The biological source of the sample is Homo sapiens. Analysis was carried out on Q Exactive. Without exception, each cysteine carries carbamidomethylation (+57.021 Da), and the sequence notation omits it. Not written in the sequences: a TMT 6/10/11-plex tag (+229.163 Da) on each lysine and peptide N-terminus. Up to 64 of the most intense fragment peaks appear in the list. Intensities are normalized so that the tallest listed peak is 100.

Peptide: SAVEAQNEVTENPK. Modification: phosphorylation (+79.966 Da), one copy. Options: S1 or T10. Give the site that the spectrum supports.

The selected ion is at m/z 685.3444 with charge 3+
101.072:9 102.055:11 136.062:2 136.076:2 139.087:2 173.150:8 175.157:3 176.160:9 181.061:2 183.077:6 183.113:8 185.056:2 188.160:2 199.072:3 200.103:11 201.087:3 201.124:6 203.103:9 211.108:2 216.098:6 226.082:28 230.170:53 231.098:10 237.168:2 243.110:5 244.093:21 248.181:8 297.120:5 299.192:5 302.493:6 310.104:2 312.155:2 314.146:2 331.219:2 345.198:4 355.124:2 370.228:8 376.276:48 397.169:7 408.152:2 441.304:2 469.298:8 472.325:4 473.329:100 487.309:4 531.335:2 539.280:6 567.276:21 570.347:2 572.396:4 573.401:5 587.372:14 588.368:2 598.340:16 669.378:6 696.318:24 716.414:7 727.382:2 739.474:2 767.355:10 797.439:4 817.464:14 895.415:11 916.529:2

S1 is the modified position, so the peptide reads S[Phospho]AVEAQNEVTENPK. Evidence: b3 at 567.276, b4 at 696.318 and y5 at 817.464. Fits S1. Does not fit T10.

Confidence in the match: very high
What each peak is: 473.33 -> y2, 230.17 -> whole tag, 376.28 -> y1, 226.08 -> int NE-H2O, 696.32 -> b4, 567.28 -> b3, 244.09 -> int NE, 598.34 -> b4-H3PO4, 587.37 -> y3, 817.46 -> y5, 200.10 -> int AQ, 895.42 -> b6, 102.06 -> imm E, 231.10 -> int TE, 767.36 -> b5, 101.07 -> imm Q, 203.10 -> int TE-CO, 469.30 -> b3-H3PO4, 370.23 -> b2-H3PO4, 183.11 -> int VT-H2O, 397.17 -> b1, 716.41 -> y4, 539.28 -> a3, 216.10 -> int NE-CO, 201.12 -> int VT, 669.38 -> b5-H3PO4, 183.08 -> int EA-H2O, 243.11 -> int QN, 797.44 -> b6-H3PO4, 201.09 -> int EA, 916.53 -> y6, 570.35 -> y3-NH3, 314.15 -> int AQN, 237.17 -> y2++, 588.37 -> y3 M+1